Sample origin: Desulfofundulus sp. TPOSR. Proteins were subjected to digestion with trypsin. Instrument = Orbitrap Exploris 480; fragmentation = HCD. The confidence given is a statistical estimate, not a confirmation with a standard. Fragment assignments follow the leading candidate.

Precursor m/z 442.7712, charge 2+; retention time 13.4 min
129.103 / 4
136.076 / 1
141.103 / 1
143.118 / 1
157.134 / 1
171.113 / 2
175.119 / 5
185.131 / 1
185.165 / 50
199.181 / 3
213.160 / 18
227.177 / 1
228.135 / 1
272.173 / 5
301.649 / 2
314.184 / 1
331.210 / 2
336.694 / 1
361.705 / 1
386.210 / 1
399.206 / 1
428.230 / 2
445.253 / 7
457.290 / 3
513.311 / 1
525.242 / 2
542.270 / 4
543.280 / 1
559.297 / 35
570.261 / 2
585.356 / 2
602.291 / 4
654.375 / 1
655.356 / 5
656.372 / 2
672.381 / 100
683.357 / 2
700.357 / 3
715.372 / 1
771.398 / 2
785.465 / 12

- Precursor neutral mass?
  883.528 Da; that is (m/z − 1.00728) times 2.

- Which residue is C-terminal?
  Arginine, written R.

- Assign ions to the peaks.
  175.119 [y_1], 331.210 [y_3], 445.253 [y_4], 559.297 [y_5], 672.381 [y_6], 336.694 [y_6 2+], 785.465 [y_7], 213.160 [b_2], 314.184 [y_3-NH3], 428.230 [y_4-NH3], 542.270 [y_5-NH3], 655.356 [y_6-NH3], 185.165 [a_2], 199.181 [int II-CO], 227.177 [int II], 228.135 [int IN]

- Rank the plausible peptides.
  VIINNGVR (99%)

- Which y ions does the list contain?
  y1, y3, y4, y5, y6 and y7.

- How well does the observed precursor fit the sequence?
  The computed m/z is 442.7693; the error is therefore +4.4 ppm.

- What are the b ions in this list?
  b2.